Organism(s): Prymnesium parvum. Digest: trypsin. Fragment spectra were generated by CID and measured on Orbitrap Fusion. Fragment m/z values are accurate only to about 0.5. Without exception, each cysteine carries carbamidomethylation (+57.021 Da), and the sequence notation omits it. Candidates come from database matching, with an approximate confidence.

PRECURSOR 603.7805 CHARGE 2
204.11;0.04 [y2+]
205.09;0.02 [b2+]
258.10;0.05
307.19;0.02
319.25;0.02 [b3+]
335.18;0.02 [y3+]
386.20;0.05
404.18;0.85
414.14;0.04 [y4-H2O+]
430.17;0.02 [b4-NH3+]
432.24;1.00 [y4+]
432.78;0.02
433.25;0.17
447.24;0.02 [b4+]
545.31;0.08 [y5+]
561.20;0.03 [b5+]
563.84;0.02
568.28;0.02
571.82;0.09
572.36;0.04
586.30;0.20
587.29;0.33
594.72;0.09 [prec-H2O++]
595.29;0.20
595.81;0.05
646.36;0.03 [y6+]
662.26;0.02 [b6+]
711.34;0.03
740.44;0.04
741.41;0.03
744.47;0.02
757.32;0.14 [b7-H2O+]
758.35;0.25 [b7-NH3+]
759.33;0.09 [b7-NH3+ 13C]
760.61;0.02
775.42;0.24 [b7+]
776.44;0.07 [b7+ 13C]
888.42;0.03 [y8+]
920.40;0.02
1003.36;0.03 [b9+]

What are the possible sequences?
M(+15.99)GNQNTLPMGK
Estimated probability: 0.99
Lower-ranked matches: -

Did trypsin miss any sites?
None present.

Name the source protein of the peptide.
Uncharacterized protein (AB1Y20_015210, A0AB34JX60), residues 181 to 191.

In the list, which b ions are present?
b2, b3, b4, b5, b6, b7 and b9.